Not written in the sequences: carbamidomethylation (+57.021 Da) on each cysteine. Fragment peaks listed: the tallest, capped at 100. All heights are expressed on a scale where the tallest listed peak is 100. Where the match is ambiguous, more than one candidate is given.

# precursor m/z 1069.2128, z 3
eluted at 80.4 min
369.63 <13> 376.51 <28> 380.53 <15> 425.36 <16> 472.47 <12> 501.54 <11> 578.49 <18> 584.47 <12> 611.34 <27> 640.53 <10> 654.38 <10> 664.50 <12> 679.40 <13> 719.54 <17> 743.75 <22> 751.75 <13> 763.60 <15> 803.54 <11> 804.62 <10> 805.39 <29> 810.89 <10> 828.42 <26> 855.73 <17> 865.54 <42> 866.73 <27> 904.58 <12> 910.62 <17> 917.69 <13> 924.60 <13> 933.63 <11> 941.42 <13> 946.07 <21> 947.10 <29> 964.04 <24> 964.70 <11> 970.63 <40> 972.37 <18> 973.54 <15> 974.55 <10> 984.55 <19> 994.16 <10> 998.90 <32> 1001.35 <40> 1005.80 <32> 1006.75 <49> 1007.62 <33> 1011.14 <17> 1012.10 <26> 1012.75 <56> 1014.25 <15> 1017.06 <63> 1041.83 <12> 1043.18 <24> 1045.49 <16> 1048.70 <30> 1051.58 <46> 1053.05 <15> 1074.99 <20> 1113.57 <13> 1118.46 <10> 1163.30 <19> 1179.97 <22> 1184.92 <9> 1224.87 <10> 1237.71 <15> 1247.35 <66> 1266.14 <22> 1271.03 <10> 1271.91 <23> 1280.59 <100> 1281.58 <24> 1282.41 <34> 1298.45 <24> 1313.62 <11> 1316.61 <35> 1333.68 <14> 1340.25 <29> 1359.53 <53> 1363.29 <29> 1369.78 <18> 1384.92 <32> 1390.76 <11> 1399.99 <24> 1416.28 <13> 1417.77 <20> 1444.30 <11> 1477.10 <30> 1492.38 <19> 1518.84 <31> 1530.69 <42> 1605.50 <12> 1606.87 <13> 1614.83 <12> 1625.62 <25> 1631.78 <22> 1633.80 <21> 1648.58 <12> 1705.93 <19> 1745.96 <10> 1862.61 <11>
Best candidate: AVPQFTLQIADGAGNVNTQTSQVDNFITQK
Posterior probability: 90%
Modified residues: none
Mass error: +3.6 ppm
Neutral mass: 3204.617 Da
Fragment annotation:
  376.51 y3
  472.47 y4-NH3
  865.54 y7
  866.73 y7 M+1
  964.70 y8
  998.90 b9
  1014.25 b20++
  1048.70 b21-H2O++
  1184.92 b11
  1280.59 y11
  1281.58 y11 M+1
  1359.53 b26++
  1369.78 b14
  1390.76 y12-H2O
  1530.69 b29++
  1606.87 y14-NH3

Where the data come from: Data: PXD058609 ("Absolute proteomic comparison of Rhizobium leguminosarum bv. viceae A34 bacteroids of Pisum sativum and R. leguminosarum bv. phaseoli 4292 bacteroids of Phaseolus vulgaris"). Recorded for this sample: material: root nodule bacteroids. Proteins were digested with trypsin. Precursors were fragmented using CID; instrument: LTQ Orbitrap. Fragment tolerance: 0.5 m/z.